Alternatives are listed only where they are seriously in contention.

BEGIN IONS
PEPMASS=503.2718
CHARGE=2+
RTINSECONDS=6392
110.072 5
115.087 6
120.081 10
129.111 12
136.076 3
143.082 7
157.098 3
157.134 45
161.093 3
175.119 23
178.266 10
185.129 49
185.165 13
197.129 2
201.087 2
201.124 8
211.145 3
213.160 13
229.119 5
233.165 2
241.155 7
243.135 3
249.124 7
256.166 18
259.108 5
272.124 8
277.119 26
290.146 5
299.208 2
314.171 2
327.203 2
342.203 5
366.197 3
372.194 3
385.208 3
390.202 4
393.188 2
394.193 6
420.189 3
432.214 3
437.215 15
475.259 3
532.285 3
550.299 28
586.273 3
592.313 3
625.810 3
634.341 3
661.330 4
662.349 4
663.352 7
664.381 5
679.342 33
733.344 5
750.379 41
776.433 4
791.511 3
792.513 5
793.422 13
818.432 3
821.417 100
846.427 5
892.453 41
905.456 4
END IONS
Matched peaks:
y(1)+ +R: 175.119
y(2)+ +D: 290.146
y(3)+ +F: 437.215
y(4)+ +L: 550.299
y(5)+ +E: 679.342
y(6)+ +A: 750.379
y(7)+ +A: 821.417
y(8)+ +A: 892.453
b(2)+ +LA: 185.129
b(3)+ +A: 256.166
b(4)+ +A: 327.203
y(3)-NH3+: 420.189
y(4)-H2O+: 532.285
y(5)-H2O+: 661.330
a(2)+: 157.134
a(4)+: 299.208
internal-AA-CO: 115.087
internal-AA: 143.082
internal-AE: 201.087
internal-EL: 243.135
internal-AAE: 272.124
internal-AEL: 314.171
internal-ELF-H2O: 372.194
internal-AAEL: 385.208
internal-ELF: 390.202
immonium F: 120.081
Top candidate: LAAAELFDR, confident, 99%
Calculated mass: 1004.5291 Da
Backbone bonds with an ion: 8 of 8
Protein match: 33K chaperonin (Heat shock protein 33) protein (hsp33, Q2KCU9)
Position in protein: 175-183
Organism: Rhizobium etli
Measured neutral mass: 1004.529 Da

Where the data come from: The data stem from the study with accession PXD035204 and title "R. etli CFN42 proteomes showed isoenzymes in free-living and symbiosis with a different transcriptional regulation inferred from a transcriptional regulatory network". Derived from Rhizobium etli CFN 42. Conditions of this sample: strain: CFN42; material: free-living cells; setting: free-living culture; time: 6 h growth; medium: minimal medium with ammonium chloride and succinate. For digestion, trypsin was used. MS/MS on LTQ, fragmentation by HCD.